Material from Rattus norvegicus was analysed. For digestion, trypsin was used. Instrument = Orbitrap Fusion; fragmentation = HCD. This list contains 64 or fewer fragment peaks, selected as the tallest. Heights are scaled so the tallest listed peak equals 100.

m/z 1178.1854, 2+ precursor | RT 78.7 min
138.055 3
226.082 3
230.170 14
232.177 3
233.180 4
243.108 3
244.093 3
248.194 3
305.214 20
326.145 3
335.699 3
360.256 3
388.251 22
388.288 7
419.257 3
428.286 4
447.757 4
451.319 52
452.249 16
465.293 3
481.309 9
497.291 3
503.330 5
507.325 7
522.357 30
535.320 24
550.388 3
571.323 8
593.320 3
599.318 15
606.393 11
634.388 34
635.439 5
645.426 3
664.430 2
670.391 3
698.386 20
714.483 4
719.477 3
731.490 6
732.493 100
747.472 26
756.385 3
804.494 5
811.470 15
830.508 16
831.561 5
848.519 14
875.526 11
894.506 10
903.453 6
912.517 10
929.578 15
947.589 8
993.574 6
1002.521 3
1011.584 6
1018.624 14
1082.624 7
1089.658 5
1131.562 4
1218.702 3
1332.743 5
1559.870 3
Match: [TMTpro]-M[Oxidation]FVLTVAAENQVPLAK[TMTpro] (99%)
Theoretical neutral mass: 2354.3529 Da
Error: +1.4 ppm
Explained intensity: 71%
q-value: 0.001
Protein: Cadherin-2 (Cdh2, Q9Z1Y3)
Residues: 457-472
Species: Rattus norvegicus
Stretches of unproven order: A8-Q11
Fragment assignments: 226.082 -> internal-EN-H2O, 243.108 -> internal-NQ, 244.093 -> internal-EN, 305.214 -> intact tag, 451.319 -> y1, 452.249 -> b1, 522.357 -> y2, 535.320 -> b2-CH4SO, 571.323 -> a2, 599.318 -> b2, 634.388 -> b3-CH4SO, 635.439 -> y3, 670.391 -> a3, 698.386 -> b3, 714.483 -> y4-H2O, 732.493 -> y4, 747.472 -> b4-CH4SO, 811.470 -> b4, 831.561 -> y5, 848.519 -> b5-CH4SO, 894.506 -> b5-H2O, 912.517 -> b5, 947.589 -> b6-CH4SO, 993.574 -> b6-H2O, 1011.584 -> b6, 1018.624 -> b7-CH4SO, 1082.624 -> b7, 1089.658 -> b8-CH4SO, 1218.702 -> b9-CH4SO, 1332.743 -> b10-CH4SO, 1559.870 -> b12-CH4SO